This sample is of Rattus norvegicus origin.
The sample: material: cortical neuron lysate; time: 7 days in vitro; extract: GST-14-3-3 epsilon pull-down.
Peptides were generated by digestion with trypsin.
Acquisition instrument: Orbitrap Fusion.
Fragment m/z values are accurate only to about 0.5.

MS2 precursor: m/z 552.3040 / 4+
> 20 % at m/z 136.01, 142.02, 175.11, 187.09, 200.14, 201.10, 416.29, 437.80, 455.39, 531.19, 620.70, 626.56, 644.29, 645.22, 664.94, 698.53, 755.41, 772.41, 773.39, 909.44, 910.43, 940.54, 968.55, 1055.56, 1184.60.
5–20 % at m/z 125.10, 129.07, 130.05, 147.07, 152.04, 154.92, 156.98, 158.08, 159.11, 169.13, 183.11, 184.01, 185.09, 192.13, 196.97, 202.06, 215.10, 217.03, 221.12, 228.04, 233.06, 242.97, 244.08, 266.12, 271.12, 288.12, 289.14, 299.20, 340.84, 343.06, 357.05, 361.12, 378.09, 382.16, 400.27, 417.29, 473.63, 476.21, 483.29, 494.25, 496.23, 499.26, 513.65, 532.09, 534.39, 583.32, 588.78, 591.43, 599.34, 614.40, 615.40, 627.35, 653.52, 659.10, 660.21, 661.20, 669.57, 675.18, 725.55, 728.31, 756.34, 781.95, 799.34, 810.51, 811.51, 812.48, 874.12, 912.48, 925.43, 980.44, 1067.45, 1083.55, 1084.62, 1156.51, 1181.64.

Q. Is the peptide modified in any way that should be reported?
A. Negative.

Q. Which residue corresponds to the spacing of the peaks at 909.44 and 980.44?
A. That is a gap of 71.00, so it matches alanine (A) (residue mass 71.04).

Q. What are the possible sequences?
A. LTDIRLEALNSAHQLDQLR
Probability correct: 99%

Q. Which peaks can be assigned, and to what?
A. 175.11 = y1; 288.12 = y2; 416.29 = y3; 531.19 = y4; 644.29 = y5; 772.41 = y6; 909.44 = y7; 455.39 = y7(2+); 980.44 = y8; 1067.45 = y9; 534.39 = y9(2+); 1181.64 = y10; 591.43 = y10(2+); 626.56 = y16(3+); 698.53 = y18(3+); 215.10 = b2; 599.34 = b5; 912.48 = b8; 781.95 = b14(2+); 271.12 = y2-17; 755.41 = y6-17; 187.09 = a2; 417.29 = y3 13C; 532.09 = y4 13C; 645.22 = y5 13C; 756.34 = y6-17 13C; 773.39 = y6 13C; 910.43 = y7 13C

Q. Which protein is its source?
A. Neuron navigator 1 (Nav1, D4A5I4), residues 1596 to 1614; the same sequence is also encoded elsewhere (other genes: 1).

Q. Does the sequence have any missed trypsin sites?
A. 1, located after R5.